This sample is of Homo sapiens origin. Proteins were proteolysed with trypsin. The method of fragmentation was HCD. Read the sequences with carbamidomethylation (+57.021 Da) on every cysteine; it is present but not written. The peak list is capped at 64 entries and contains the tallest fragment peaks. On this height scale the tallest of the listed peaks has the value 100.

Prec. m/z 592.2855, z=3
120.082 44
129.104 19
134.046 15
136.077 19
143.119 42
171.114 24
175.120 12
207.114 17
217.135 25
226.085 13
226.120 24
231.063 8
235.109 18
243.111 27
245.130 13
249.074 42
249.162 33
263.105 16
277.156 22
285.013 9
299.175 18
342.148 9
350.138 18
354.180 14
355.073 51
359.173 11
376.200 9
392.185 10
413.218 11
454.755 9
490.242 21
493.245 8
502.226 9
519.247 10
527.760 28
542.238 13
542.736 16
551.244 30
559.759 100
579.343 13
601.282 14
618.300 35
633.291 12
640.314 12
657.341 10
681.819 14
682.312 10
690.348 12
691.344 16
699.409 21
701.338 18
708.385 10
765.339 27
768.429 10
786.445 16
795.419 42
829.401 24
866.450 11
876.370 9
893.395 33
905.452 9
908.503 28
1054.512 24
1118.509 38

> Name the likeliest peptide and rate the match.
GLQNPFPQQM(ox)QNNSR 99%

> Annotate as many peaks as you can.
120.082 (imm F) | 143.119 (a2) | 171.114 (b2) | 175.120 (y1) | 217.135 (internal-PF-CO) | 226.120 (internal-PQ) | 243.111 (internal-QN) | 245.130 (internal-PF) | 299.175 (b3) | 354.180 (internal-PQQ) | 359.173 (y3-NH3) | 376.200 (y3) | 413.218 (b4) | 490.242 (y4) | 493.245 (b5-NH3) | 502.226 (y8-H2O²⁺) | 527.760 (y9-CH4SO²⁺) | 551.244 (y9-NH3²⁺) | 559.759 (y9²⁺) | 618.300 (y5) | 633.291 (y10²⁺) | 640.314 (b6-NH3) | 657.341 (b6) | 681.819 (y11²⁺) | 701.338 (y6-CH4SO) | 765.339 (y6) | 829.401 (y7-CH4SO) | 876.370 (y7-NH3) | 893.395 (y7) | 1054.512 (y9-CH4SO) | 1118.509 (y9)

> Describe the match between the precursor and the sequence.
Computed m/z 592.2812, giving +7.3 ppm error.

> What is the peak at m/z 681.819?
The annotation at m/z 681.819 is y11²⁺, which stands for the last 11 residues (PFPQQMQNNSR), charge 2+.

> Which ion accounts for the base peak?
That peak, m/z 559.759, is y9²⁺: the last 9 residues (PQQMQNNSR), charge 2+.

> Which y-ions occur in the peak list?
y1, y3, y4, y5, y6, y7, y9, y10 and y11.